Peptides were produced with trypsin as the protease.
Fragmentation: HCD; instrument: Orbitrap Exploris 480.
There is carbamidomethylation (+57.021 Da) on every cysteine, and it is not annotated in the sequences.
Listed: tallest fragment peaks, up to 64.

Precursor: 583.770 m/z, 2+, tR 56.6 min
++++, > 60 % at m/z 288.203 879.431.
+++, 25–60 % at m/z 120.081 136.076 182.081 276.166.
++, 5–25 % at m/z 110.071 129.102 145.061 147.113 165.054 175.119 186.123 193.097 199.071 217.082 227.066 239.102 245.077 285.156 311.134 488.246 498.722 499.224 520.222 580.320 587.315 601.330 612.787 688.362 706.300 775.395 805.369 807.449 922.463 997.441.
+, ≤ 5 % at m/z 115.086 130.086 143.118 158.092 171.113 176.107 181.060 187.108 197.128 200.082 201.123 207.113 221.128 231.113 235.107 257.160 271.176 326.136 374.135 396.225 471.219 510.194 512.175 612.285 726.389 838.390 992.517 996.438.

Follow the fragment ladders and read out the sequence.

Taking the precursor at m/z 583.770 with its charge of 2+, we get a neutral mass of 1165.525 Da.

The y-ion series, read from the C-terminus, with a start of 19.018 (water plus a proton):
y1 175.119: +156.101 = R
y2 276.166: +101.047 = T
y4 488.246: +212.080 = a gap consistent with D + P
y5 601.330: +113.084 = L/I
y6 688.362: +87.032 = S
y7 775.395: +87.033 = S
y8 922.463: +147.068 = F
The whole peptide (MH+) lies 244.07 above the last y ion, matching a gap consistent with D + E, or M(+15.99) + P

What the steps support is <244.07>FSSL<212.080>TR; they leave the rest open. I and L are not distinguished.

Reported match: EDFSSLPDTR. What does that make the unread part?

244.07 = ED (calculated 244.070)
212.080 = PD (calculated 212.080)
The whole peptide comes to 1165.525 Da, against 1165.525 measured.

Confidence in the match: almost certain, 99%
Ions assigned: 175.119 = y1; 276.166 = y2; 488.246 = y4; 601.330 = y5; 688.362 = y6; 775.395 = y7; 922.463 = y8; 245.077 = b2; 158.092 = y1-NH3; 471.219 = y4-NH3; 227.066 = b2-H2O; 374.135 = b3-H2O; 217.082 = a2; 120.081 = F immonium